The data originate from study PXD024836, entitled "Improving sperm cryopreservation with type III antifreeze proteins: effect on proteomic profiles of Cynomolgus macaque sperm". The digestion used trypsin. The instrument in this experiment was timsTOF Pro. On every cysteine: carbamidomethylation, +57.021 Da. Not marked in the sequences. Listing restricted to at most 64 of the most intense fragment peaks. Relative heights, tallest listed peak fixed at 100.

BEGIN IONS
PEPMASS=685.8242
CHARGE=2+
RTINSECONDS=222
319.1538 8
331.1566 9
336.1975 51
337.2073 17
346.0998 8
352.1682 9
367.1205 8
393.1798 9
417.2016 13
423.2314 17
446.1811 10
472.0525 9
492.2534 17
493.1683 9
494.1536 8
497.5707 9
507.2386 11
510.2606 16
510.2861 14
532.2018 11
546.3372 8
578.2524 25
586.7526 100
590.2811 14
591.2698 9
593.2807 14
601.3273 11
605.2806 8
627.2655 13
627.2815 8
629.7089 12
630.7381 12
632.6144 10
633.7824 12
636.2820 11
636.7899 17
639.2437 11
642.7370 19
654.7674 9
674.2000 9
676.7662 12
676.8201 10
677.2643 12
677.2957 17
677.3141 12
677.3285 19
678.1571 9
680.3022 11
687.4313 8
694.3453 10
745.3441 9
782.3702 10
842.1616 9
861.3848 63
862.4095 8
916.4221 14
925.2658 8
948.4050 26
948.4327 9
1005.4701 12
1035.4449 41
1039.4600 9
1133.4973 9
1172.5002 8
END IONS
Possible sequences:
1. VVHSSPSSPSSDGK 90%
PTMs: none
Molecular formula: C56H91N17O23
Calculated mass: 1369.6474 Da
Bond coverage: 8 of 13
Observed mass: 1369.634 Da
Stretches of unproven order: P6-S7, P9-S11, D12-K14
Peak labels:
m/z 319.1538: y3+
m/z 336.1975: b3+
m/z 423.2314: b4+
m/z 492.2534: b5-H2O+
m/z 510.2606: b5+
m/z 578.2524: y12-NH3++
m/z 586.7526: y12++
m/z 590.2811: y6+
m/z 627.2815: y13-H2O++
m/z 636.2820: y13++
m/z 676.8201: p-H2O++
m/z 677.3141: y7+
m/z 694.3453: b7+
m/z 861.3848: y9+
m/z 948.4327: y10+
m/z 1035.4449: y11+
m/z 1172.5002: y12+